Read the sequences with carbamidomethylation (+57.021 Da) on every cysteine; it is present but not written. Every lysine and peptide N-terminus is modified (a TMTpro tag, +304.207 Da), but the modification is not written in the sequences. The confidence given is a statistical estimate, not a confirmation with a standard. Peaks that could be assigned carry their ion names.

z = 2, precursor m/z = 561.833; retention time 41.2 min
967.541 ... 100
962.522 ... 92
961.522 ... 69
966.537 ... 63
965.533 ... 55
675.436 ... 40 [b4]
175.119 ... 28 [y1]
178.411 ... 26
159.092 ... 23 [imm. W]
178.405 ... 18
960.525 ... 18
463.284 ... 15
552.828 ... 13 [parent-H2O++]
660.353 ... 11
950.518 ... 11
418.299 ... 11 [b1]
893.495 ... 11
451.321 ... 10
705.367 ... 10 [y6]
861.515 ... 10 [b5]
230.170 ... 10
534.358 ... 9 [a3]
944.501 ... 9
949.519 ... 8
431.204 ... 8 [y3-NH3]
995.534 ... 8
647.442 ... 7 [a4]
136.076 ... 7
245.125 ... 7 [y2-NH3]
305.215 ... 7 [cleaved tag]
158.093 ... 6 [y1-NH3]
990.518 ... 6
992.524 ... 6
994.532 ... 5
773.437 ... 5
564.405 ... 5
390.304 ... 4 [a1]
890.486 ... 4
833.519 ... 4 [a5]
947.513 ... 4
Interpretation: LSGLWSR
Posterior probability: 95%
Modified residues: only the fixed ones; Chemical formula: C45[13C]7H84N12[15N]2O13; Calculated mass: 1121.6518 Da; Intensity explained: 25%; From protein: Torsin-1A-interacting protein 2 (TOR1AIP2, Q8NFQ8); Taxon: Homo sapiens; Measured neutral mass: 1121.651 Da; Residues the ladder does not order: S2-L4

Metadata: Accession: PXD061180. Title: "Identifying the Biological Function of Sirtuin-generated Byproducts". The sample derives from Homo sapiens. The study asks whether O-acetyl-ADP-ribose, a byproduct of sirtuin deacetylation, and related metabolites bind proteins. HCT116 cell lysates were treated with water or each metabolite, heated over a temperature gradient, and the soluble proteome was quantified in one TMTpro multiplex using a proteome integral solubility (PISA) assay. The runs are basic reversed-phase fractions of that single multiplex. Sample conditions: strain: HCT116; material: cell lysate; extract: soluble fraction after 48-58 °C heat gradient; multiplexed treatments: water control, O-acetyl-ADP-ribose, ADP-ribose, nicotinamide, NAD, AMP (1 mM each). Digestion was done with trypsin. Acquisition details: instrument Orbitrap Fusion Lumos, fragmentation HCD.